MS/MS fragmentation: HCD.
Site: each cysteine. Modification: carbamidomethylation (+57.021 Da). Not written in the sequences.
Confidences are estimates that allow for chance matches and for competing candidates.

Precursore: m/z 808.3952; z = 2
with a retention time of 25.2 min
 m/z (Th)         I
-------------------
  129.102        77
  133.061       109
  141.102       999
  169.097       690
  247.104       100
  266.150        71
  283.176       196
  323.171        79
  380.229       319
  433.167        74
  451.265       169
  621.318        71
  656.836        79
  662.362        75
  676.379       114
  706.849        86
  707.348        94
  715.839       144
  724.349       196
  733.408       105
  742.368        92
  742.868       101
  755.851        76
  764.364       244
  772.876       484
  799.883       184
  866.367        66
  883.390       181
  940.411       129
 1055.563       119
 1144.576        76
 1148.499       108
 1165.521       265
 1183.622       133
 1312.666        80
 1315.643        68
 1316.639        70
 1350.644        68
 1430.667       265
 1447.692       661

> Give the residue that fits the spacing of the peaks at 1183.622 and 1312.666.
Between the peaks lies a gap of 129.044, matching glutamate (E), for which the residue mass is 129.043.

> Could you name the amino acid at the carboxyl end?
Asparagine, written N.

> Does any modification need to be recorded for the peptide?
Negative.

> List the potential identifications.
#1 APPGKPQGPPQQEGNN - confident

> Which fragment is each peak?
m/z 141.10: a2
m/z 169.10: b2
m/z 1447.69: y14
m/z 772.88: y15++
m/z 380.23: int PPGK
m/z 1165.52: y11
m/z 1430.67: y14-NH3
m/z 764.36: y15-NH3++
m/z 724.35: y14++
m/z 283.18: int PGK
m/z 799.88: precursor-NH3++
m/z 883.39: y8
m/z 451.27: b5
m/z 715.84: y14-NH3++
m/z 1183.62: b12
m/z 940.41: y9
m/z 1055.56: b11
m/z 676.38: b7
m/z 133.06: y1
m/z 1148.50: y11-NH3
m/z 742.87: b15++ M+1
m/z 247.10: y2
m/z 742.37: b15++
m/z 1312.67: b13
m/z 656.84: b13++
m/z 323.17: b4
m/z 433.17: y4
m/z 266.15: b3
m/z 1350.64: y13
m/z 866.37: y8-NH3

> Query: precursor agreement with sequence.
The m/z should be 808.3948 in theory, so the error is +0.5 ppm.